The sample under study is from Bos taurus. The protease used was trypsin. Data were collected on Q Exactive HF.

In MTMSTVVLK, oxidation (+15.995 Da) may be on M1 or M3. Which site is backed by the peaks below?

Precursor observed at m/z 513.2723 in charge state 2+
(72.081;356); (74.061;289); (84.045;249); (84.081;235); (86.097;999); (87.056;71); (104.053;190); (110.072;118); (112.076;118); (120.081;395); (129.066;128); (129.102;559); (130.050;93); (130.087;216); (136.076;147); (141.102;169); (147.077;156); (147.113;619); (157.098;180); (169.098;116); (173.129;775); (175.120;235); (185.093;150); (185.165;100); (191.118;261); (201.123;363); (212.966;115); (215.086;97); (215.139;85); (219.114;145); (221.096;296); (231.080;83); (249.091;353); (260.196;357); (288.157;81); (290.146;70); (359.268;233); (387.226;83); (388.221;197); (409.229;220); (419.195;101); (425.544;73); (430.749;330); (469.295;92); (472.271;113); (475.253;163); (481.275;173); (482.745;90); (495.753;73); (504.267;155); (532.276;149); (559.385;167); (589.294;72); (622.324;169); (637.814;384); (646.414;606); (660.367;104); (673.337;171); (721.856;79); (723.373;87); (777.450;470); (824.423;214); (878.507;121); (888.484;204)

Answer: M1 (M(ox)TMSTVVLK). Modification at M1 explains b2 at 249.091, y7 at 777.450 and y8 at 878.507; modification at M3 does not.

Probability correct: 99%
Explained peaks: 72.081 [imm. V]; 74.061 [imm. T]; 84.081 [imm. K-NH3]; 86.097 [imm. L/I]; 104.053 [imm. M]; 129.102 [y1-H2O]; 130.087 [y1-NH3]; 147.113 [y1]; 185.093 [b2-CH4SO]; 221.096 [a2]; 231.080 [b2-H2O]; 249.091 [b2]; 260.196 [y2]; 288.157 [internal STV]; 359.268 [y3]; 387.226 [internal STVV]; 419.195 [internal MSTV]; 430.749 [y8-H2O(2+)]; 481.275 [p-CH4SO(2+)]; 504.267 [p-H2O(2+)]; 559.385 [y5]; 646.414 [y6]; 777.450 [y7]; 878.507 [y8]